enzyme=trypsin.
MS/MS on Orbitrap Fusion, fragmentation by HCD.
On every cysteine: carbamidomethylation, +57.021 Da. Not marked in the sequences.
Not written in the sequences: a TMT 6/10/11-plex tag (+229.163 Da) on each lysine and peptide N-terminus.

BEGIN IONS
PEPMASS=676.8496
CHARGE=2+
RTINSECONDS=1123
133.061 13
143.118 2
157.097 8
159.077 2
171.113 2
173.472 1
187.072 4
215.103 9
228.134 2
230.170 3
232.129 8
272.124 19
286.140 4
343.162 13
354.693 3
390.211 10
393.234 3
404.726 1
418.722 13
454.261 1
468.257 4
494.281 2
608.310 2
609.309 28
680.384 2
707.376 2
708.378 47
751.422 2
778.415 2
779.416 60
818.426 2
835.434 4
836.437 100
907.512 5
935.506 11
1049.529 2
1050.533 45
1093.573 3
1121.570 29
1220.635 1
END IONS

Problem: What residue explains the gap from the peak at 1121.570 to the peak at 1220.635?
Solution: The residue matching the gap of 99.065 is valine (V), residue mass 99.068.

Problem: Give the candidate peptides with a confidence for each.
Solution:
1. YTDVAGVDAVN, 99%

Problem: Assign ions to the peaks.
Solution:
| m/z | ion |
|---|---|
| 133.061 | y1 |
| 143.118 | int. VA-CO |
| 157.097 | int. GV |
| 159.077 | int. DA-CO |
| 171.113 | int. VA |
| 187.072 | int. DA |
| 215.103 | y2-NH3 |
| 228.134 | int. VAG |
| 230.170 | cleaved tag |
| 232.129 | y2 |
| 272.124 | int. GVD |
| 286.140 | y3-NH3 |
| 343.162 | int. DVAG |
| 393.234 | b1 |
| 494.281 | b2 |
| 609.309 | b3 |
| 680.384 | a4 |
| 708.378 | b4 |
| 751.422 | a5 |
| 779.416 | b5 |
| 818.426 | b6-H2O |
| 836.437 | b6 |
| 907.512 | a7 |
| 935.506 | b7 |
| 1050.533 | b8 |
| 1093.573 | a9 |
| 1121.570 | b9 |
| 1220.635 | b10 |

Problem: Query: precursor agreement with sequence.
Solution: Theoretical m/z 676.8484; mass error +1.8 ppm.

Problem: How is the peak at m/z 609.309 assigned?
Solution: Ion b3 is the peak at m/z 609.309: the first 3 residues (YTD), charge 1+.